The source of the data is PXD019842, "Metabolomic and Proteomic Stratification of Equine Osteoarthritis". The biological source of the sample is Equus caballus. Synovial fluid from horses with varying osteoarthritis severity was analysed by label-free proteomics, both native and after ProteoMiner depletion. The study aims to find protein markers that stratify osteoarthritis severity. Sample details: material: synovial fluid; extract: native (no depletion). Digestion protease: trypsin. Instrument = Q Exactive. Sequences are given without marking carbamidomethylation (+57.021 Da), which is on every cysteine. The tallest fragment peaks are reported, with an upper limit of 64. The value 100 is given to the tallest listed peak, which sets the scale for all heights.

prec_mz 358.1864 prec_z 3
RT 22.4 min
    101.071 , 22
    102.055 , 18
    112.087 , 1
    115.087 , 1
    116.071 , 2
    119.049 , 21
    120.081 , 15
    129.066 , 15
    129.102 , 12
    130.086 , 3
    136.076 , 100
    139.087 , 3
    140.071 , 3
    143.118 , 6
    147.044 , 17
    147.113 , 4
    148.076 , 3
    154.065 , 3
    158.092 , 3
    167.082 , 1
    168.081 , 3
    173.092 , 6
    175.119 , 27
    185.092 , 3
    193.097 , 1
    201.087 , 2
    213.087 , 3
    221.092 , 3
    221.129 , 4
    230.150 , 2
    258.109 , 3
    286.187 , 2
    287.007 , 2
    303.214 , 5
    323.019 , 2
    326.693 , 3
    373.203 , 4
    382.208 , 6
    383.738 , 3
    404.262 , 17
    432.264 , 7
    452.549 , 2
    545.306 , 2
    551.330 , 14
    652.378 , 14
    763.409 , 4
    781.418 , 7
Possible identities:
- YGAETFTKR (0.99)
Precursor mass error: +2.3 ppm | Intensity explained: 72% | Cleavages seen: 7 of 8 | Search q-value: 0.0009 | Source protein: Pregnancy zone protein (LOC100061763, F6REX3) | Protein's organism: Equus caballus | Observed mass: 1071.537 Da
Peak labels: 136.076 = Imm-Y, 175.119 = y1, 101.071 = GA-CO internal, 102.055 = Imm-E, 404.262 = y3, 120.081 = Imm-F, 129.066 = GA internal, 652.378 = y5, 551.330 = y4, 781.418 = y6, 382.208 = y6-H2O²⁺, 173.092 = AE-CO internal, 303.214 = y2, 763.409 = y6-H2O, 258.109 = GAE internal, 221.092 = b2, 158.092 = y1-NH3, 326.693 = y5²⁺, 201.087 = AE internal, 286.187 = y2-NH3, 230.150 = TK internal, 112.087 = Imm-R-NH3, 193.097 = a2